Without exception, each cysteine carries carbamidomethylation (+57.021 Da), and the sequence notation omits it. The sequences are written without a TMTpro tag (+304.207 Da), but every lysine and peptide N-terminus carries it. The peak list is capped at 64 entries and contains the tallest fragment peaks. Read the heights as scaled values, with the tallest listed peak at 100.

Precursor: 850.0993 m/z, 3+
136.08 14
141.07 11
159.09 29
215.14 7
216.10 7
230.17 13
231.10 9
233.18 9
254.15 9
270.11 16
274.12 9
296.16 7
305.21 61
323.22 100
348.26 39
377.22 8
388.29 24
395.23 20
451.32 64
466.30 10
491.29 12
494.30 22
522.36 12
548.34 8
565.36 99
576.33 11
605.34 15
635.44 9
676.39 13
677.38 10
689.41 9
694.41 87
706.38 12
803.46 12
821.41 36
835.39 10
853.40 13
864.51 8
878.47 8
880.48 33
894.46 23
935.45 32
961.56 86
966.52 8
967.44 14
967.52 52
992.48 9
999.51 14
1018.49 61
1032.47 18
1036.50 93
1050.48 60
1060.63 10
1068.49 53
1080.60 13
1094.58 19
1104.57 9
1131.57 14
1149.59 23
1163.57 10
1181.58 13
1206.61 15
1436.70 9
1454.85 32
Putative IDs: no confident match

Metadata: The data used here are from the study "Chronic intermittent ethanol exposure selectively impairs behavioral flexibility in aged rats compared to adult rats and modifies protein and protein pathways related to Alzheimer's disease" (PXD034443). Sampled organism(s): Rattus norvegicus. Conditions of this sample: material: hippocampus; time: aged (70 weeks old at start); tmt mix: ethanol gavage and water gavage rats; fraction: 2. Digestion was done with trypsin. Instrument: Q Exactive HF.